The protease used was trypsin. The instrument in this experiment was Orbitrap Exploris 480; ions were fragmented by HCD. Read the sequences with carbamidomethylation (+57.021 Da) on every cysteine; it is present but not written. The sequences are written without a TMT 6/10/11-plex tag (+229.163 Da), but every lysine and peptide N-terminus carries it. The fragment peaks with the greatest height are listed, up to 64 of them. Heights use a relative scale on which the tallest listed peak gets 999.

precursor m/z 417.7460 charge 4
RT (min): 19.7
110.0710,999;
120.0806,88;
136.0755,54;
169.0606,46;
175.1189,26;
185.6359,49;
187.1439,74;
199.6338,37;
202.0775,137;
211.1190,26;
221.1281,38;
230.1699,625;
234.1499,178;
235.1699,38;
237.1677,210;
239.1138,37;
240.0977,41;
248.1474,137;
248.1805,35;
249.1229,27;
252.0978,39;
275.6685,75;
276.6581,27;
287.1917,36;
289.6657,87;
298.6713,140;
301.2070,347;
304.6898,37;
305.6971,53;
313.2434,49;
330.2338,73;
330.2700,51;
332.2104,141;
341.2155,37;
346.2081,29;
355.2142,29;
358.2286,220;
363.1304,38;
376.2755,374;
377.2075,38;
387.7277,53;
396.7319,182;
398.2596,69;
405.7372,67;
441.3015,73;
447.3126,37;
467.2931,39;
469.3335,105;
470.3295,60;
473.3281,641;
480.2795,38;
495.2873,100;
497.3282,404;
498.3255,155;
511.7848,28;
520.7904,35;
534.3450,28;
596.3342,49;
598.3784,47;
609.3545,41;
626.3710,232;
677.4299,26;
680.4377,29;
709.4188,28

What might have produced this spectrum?
GAHTITFTHPK (99%)

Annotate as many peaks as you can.
110.07 -> immonium H, 120.08 -> immonium F, 211.12 -> int. HT-CO, 221.13 -> int. TF-CO, 230.17 -> whole tag, 237.17 -> y2^2, 239.11 -> int. HT, 248.15 -> b3^2, 249.12 -> int. TF, 287.19 -> b1, 289.67 -> b4-H2O^2, 298.67 -> b4^2, 305.70 -> y3^2, 330.23 -> a2, 346.21 -> b5-H2O^2, 355.21 -> b5^2, 358.23 -> b2, 376.28 -> y1, 396.73 -> b6-H2O^2, 405.74 -> b6^2, 467.29 -> a3, 473.33 -> y2, 480.28 -> y6^2, 495.29 -> b3, 520.79 -> b8-H2O^2, 596.33 -> b4, 709.42 -> b5